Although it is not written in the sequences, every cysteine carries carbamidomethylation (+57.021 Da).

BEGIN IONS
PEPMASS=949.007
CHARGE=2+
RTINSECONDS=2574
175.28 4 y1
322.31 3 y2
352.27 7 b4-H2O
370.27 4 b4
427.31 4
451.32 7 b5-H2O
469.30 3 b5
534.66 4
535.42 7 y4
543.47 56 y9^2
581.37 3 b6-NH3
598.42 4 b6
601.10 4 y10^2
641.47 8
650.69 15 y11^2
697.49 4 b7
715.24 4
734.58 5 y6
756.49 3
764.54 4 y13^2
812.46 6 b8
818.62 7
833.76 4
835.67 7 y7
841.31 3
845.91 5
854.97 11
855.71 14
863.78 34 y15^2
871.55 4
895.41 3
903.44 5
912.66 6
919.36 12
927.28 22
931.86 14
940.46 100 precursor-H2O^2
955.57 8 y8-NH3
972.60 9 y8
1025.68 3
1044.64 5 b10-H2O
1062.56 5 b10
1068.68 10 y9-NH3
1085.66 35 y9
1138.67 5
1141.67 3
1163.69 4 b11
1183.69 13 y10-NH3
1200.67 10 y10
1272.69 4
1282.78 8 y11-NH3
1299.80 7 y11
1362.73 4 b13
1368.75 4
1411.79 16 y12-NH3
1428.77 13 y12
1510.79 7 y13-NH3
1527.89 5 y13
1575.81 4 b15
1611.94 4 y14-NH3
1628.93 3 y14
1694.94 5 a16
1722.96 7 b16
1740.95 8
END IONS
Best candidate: GNPTVEVDLHTAKGRFR
Certainty: near certain
Cleavages seen: 13 of 16; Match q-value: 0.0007; Protein: Beta-enolase (ENO3, A0ABM5EJR9); Protein positions: 16-32; Species: Pogona vitticeps; Neutral mass: 1895.999 Da; Order not fixed by the main ion series: G1-N2, A12-K13, G14-R15

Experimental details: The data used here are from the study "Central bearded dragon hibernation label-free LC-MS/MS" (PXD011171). The biological material was derived from Pogona vitticeps. The peptides come from proteins digested with trypsin. For these measurements the instrument was Orbitrap Fusion Lumos. Low-resolution MS/MS; allow 0.5 m/z on fragment masses.